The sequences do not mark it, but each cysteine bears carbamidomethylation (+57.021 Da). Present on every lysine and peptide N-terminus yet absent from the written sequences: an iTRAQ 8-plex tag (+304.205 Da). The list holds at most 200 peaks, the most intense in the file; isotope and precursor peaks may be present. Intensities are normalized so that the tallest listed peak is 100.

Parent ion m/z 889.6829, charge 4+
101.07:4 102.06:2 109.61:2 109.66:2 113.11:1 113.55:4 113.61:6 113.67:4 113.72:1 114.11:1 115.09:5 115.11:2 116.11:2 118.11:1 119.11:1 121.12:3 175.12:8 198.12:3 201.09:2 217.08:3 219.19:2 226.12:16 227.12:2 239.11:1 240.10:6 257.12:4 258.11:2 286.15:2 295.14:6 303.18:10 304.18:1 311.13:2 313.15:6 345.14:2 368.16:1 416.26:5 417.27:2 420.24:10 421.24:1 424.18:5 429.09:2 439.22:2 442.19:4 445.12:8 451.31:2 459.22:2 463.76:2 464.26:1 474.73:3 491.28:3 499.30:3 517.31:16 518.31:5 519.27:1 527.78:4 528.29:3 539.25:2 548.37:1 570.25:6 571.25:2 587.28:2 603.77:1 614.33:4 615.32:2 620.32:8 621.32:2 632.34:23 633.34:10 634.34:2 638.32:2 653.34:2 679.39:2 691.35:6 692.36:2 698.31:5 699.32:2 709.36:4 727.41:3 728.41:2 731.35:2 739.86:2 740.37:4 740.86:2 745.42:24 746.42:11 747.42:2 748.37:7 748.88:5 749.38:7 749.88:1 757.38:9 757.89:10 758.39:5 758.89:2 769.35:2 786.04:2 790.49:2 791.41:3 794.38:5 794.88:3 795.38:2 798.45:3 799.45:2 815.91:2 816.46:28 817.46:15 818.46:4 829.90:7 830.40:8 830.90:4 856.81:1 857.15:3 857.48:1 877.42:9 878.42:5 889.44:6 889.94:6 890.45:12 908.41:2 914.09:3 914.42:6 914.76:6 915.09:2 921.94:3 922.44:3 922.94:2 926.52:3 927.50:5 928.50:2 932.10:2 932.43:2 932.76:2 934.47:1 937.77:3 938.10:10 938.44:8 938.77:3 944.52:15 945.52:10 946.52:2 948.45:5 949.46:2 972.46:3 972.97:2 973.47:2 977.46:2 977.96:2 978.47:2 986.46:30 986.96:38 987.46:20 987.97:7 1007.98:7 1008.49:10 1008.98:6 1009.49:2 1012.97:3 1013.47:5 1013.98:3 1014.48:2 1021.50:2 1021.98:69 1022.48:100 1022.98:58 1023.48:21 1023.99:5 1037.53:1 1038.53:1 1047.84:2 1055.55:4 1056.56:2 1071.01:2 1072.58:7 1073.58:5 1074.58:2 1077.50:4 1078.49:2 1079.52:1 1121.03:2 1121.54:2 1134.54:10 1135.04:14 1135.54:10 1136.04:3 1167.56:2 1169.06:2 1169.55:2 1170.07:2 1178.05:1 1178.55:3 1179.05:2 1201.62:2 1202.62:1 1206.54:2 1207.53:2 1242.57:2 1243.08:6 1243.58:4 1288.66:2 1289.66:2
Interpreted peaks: y1 +R 175.12; y2 +Q 303.18; y3 +L 416.26; y4 +T 517.31; y5 +D 632.34; y6 +L 745.42; y7 +A 816.46; y8 +Q 944.52; y9 +Q 1072.58; y10 +E 1201.62; y11 +S 1288.66; y13^2 +PQ 757.38; y28^3 1022.48; b1 +D 420.24; b2 +A 491.28; b3 +E 620.32; b4 +A 691.35; b5 +G 748.37; b6 +E 877.42; b7 +A 948.45; b8 +E 1077.50; b9 +E 1206.54; b12^2 +QPR 794.38; b13^2 +A 829.90; b15^2 +PS 921.94; b16^2 +E 986.46; b17^2 +A 1021.98; b19^2 +PQ 1134.54; b20^2 +S 1178.05; b21^2 +E 1242.57; y2-NH3 286.15; y4-H2O 499.30; y5-H2O 614.33; y6-H2O 727.41; y7-H2O 798.45; y8-H2O 926.52; y8-NH3 927.50; y8-H2O^2 463.76; y9-NH3 1055.55; y9-H2O^2 527.78; b16-H2O^2 977.46; b17-H2O^2 1012.97; b17-NH3^2 1013.47; b20-H2O^2 1169.06; a9 1178.55; internal QP-CO 198.12; internal AE 201.09; internal SE 217.08; internal QP 226.12; internal EQ-H2O 240.10; internal QQ 257.12; internal EQ 258.11; internal PQS-H2O 295.14; internal PQS 313.15; internal QSE 345.14; internal PQSE 442.19; internal PQSEQ 570.25; internal PRAPSE 638.32; internal PQSEQQ 698.31; immonium Q 101.07; immonium E 102.06; reporter ion 113.11; reporter ion 114.11; reporter ion 115.11; reporter ion 116.11; reporter ion 118.11; reporter ion 119.11; reporter ion 121.12; internal QP+i 227.12; y2+i 304.18; y3+i 417.27; b1+i 421.24; y8-H2O^2+i 464.26; y4+i 518.31; y9-H2O^2+i 528.29; internal PQSEQ+i 571.25; y5-H2O+i 615.32; b3+i 621.32; y5+i 633.34; y5+2i 634.34; b4+i 692.36; internal PQSEQQ+i 699.32; y6-H2O+i 728.41; y6+i 746.42; y6+2i 747.42; y13^2+i 757.89; y13^2+2i 758.39; y13^2+3i 758.89; b12^2+i 794.88; b12^2+2i 795.38; y7-H2O+i 799.45; y7+i 817.46; y7+2i 818.46; b13^2+i 830.40; b13^2+2i 830.90; b6+i 878.42; b15^2+i 922.44; b15^2+2i 922.94; y8-NH3+i 928.50; y8+i 945.52; y8+2i 946.52; b7+i 949.46; b16-H2O^2+i 977.96; b16-H2O^2+2i 978.47; b16^2+i 986.96; b16^2+2i 987.46; b16^2+3i 987.97; b17-NH3^2+i 1013.98; b17-NH3^2+2i 1014.48; y9-NH3+i 1056.56; y9+i 1073.58; y9+2i 1074.58; b8+i 1078.49; b19^2+i 1135.04; b19^2+2i 1135.54; b19^2+3i 1136.04; b20-H2O^2+i 1169.55; b20-H2O^2+2i 1170.07; y10+i 1202.62; b9+i 1207.53; b21^2+i 1243.08; b21^2+2i 1243.58; y11+i 1289.66
Top hit: DAEAGEAEEQPRAPSEAPQSEQQALDTLQR (0.99)
PTMs: only the fixed ones
Chemical formula: C139[13C]7H235N44[15N]O58
Error: -0.1 ppm
Share of listed intensity explained: 72%
Neutral mass: 3554.702 Da

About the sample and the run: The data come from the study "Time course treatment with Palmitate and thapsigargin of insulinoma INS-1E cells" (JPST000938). Taxon: Rattus rattus. Sample details: material: INS-1E insulinoma cells; strain: INS-1E. The protease used was trypsin. The instrument in this experiment was LTQ Orbitrap Velos; ions were fragmented by HCD.